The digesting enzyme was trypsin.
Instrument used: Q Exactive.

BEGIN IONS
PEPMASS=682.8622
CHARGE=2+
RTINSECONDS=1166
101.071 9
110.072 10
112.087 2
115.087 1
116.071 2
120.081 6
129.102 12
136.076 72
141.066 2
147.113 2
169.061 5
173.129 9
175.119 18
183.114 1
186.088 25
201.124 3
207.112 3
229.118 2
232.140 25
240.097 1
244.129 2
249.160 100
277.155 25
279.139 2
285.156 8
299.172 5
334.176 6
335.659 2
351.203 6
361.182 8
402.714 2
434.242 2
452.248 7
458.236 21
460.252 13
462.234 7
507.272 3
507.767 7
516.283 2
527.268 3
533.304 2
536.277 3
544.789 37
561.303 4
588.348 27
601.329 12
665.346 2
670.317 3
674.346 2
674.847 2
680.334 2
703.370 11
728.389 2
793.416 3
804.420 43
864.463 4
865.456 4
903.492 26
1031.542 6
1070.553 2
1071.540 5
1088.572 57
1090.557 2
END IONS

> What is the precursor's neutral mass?
It is 1363.710 Da, since (m/z − 1.00728) × 2 gives that value.

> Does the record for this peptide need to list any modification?
No, none.

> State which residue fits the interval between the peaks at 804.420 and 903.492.
Here the gap is 99.072, a match for valine (V) with its residue mass of 99.068.

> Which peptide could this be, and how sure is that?
YIGQVTDKVEGR (almost certain)

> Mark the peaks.
* 101.071 = imm. Q
* 112.087 = imm. R-NH3
* 136.076 = imm. Y
* 173.129 = internal VT-CO
* 175.119 = y1
* 183.114 = internal VT-H2O
* 186.088 = internal GQ
* 201.124 = internal VT
* 229.118 = internal VE
* 232.140 = y2
* 244.129 = internal DK
* 249.160 = a2
* 277.155 = b2
* 285.156 = internal GQV
* 299.172 = internal IGQ
* 334.176 = b3
* 361.182 = y3
* 402.714 = y7++
* 434.242 = a4
* 452.248 = y8++
* 460.252 = y4
* 462.234 = b4
* 507.272 = y9-H2O++
* 507.767 = y9-NH3++
* 516.283 = y9++
* 533.304 = a5
* 536.277 = y10-NH3++
* 544.789 = y10++
* 561.303 = b5
* 588.348 = y5
* 601.329 = y11++
* 674.346 = precursor-NH3++
* 674.847 = precursor-NH3++ M+1
* 703.370 = y6
* 804.420 = y7
* 903.492 = y8
* 1031.542 = y9
* 1070.553 = y10-H2O
* 1071.540 = y10-NH3
* 1088.572 = y10

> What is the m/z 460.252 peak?
The peak at m/z 460.252 belongs to y4, i.e. the last 4 residues (VEGR), charge 1+.

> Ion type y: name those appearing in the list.
y1, y2, y3, y4, y5, y6, y7, y8, y9, y10 and y11.

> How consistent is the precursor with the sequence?
That is an error of +0.2 ppm, since the calculated m/z is 682.8621.

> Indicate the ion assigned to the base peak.
The signal at m/z 249.160 corresponds to a2, namely the first 2 residues (YI), charge 1+, minus CO.